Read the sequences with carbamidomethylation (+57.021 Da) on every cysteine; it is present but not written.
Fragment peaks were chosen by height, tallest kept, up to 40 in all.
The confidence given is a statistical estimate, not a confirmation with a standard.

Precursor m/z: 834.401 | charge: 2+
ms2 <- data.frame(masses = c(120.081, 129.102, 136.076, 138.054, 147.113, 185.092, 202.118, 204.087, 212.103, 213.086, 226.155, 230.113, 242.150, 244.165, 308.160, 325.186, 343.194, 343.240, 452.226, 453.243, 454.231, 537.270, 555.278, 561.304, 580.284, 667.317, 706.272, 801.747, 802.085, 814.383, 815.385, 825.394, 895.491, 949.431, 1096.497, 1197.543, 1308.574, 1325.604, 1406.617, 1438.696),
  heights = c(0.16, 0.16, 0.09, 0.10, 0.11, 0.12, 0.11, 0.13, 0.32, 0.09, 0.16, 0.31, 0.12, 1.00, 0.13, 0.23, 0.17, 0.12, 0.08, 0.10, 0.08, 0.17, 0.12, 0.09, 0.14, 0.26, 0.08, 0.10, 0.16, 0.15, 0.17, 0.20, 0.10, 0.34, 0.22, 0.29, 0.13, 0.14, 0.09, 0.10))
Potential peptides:
1. QTIQTFGSDESMVPK | confident, 99%
Modified residues: none
Elemental formula: C71H114N18O26S
Bonds covered: 8 of 14
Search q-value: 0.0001
Neutral mass: 1666.787 Da
Order taken from the database: Q1-T2, G7-E10, S11-V13
Interpreted peaks: 120.081: immonium F, 129.102: y_1-H2O, 147.113: y_1, 202.118: a_2, 212.103: b_2-H2O, 213.086: b_2-NH3, 226.155: y_2-H2O, 230.113: b_2, 242.150: internal-IQ, 244.165: y_2, 325.186: b_3-H2O, 343.194: b_3, 453.243: b_4-H2O, 454.231: b_4-NH3, 555.278: b_5-NH3, 561.304: y_5, 825.394: precursor-H2O^2, 949.431: y_9, 1096.497: y_10, 1197.543: y_11, 1308.574: y_12-NH3, 1325.604: y_12, 1406.617: b_13-H2O, 1438.696: y_13

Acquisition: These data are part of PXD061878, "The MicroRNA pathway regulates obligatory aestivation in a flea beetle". The sample comes from Psylliodes chrysocephalus. Sample conditions: material: whole body, adult females (pool of 4). Enzymatic digestion was performed using trypsin. MS instrument: Q Exactive | fragmentation: HCD.